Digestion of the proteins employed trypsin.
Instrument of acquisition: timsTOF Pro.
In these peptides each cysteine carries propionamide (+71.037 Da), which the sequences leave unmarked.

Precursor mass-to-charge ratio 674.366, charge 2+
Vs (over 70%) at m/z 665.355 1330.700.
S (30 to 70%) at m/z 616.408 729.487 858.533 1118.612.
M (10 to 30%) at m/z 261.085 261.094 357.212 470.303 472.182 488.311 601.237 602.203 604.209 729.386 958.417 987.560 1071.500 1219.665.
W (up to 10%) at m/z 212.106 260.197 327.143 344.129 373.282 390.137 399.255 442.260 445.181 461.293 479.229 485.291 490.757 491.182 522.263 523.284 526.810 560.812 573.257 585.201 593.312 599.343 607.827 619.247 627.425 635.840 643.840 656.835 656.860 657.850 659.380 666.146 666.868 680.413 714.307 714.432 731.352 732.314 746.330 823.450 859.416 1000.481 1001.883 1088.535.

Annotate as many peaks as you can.
260.20: y2
373.28: y3
488.31: y4
616.41: y5
729.49: y6
858.53: y7
987.56: y8
1118.61: y9
1219.67: y10
619.25: b5
732.31: b6
1088.54: b9
470.30: y4-H2O
485.29: y8-H2O++
212.11: b2-H2O
344.13: b3-NH3
472.18: b4-H2O
601.24: b5-H2O
602.20: b5-NH3
714.31: b6-H2O
958.42: b8-NH3
479.23: b8-H2O++
1071.50: b9-NH3
665.36: precursor-H2O++
357.21: LKD internal
390.14: MEE internal
491.18: TMEE internal

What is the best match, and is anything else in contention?
* QTMEELKDLLK, 99%

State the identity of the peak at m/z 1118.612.
m/z 1118.612 is assigned as y9, that is, the last 9 residues (MEELKDLLK), charge 1+.

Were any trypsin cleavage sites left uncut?
No cut occurred after K7, so the count is 1.